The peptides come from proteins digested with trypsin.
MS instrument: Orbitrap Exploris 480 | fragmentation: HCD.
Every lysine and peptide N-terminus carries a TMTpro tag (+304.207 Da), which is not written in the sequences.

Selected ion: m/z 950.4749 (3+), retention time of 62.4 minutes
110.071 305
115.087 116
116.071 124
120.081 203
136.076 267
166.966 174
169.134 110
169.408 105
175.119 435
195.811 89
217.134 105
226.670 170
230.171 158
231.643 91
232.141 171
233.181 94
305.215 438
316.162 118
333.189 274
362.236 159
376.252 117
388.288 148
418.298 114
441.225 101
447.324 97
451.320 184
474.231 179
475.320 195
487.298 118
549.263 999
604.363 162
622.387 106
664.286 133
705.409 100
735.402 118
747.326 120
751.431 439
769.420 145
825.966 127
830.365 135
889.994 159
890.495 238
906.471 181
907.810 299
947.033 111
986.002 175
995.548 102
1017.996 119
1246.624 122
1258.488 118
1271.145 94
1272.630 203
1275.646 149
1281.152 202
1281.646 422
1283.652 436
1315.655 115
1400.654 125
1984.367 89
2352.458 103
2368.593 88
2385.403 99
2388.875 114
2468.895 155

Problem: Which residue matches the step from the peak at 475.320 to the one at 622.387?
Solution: Taking the difference yields 147.067, in agreement with phenylalanine (F), residue mass 147.068.

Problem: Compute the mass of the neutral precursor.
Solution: The value is 2848.403 Da, the product of (m/z − 1.00728) and 3.

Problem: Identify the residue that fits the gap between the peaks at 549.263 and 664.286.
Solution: The match is aspartate (D): gap 115.023, residue mass 115.027.

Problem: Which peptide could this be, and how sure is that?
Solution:
#1 GIFEPFGRIESIQLM[+15.9949]M[+15.9949]DSETGR	99%

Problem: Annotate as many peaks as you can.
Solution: 120.081 is F immonium, 175.119 is y1, 232.141 is y2, 305.215 is cleaved tag, 316.162 is y3-NH3, 333.189 is y3, 362.236 is b1, 447.324 is a2, 475.320 is b2, 549.263 is y5, 622.387 is b3, 664.286 is y6, 747.326 is y7-CH4SO, 751.431 is b4, 769.420 is b11²⁺, 825.966 is b12²⁺, 889.994 is b13²⁺, 890.495 is b13²⁺ M+1, 995.548 is b6